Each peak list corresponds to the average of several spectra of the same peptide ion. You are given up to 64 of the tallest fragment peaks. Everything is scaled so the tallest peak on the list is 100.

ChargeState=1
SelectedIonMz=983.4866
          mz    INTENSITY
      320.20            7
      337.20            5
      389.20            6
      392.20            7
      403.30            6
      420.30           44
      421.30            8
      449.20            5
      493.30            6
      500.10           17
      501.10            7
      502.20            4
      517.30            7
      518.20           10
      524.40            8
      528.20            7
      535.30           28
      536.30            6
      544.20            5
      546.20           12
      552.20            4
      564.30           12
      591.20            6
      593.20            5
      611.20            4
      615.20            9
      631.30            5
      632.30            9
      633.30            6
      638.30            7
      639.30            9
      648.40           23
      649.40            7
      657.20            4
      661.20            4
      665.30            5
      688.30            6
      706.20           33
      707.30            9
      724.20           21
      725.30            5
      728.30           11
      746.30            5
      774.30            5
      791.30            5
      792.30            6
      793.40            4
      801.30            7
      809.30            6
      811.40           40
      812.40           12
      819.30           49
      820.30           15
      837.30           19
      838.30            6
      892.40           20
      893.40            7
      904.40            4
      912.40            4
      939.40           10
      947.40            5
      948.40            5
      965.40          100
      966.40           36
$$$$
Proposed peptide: ATYLDC(cam)IK [0.99]
Calculated monoisotopic mass: 982.4794 Da | Bond coverage: 6 of 7 | Source protein: Ovotransferrin (P02789) | Protein's organism: Gallus gallus
Identified fragments: y_3+ +C(cam)IK = 420.30, y_4+ +D = 535.30, y_5+ +L = 648.40, y_6+ +Y = 811.40, b_5+ = 564.30, b_6+ +C(cam) = 724.20, b_7+ +I = 837.30, b_5-H2O+ = 546.20, b_6-H2O+ = 706.20, b_7-H2O+ = 819.30, precursor-H2O+ = 965.40, y_3+ iso1 = 421.30, y_4+ iso1 = 536.30, y_5+ iso1 = 649.40, b_6-H2O+ iso1 = 707.30, b_6+ iso1 = 725.30, y_6+ iso1 = 812.40, b_7-H2O+ iso1 = 820.30, b_7+ iso1 = 838.30

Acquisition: Species: Gallus gallus. How were the ions fragmented? By CID. Fragment tolerance: 0.5 m/z.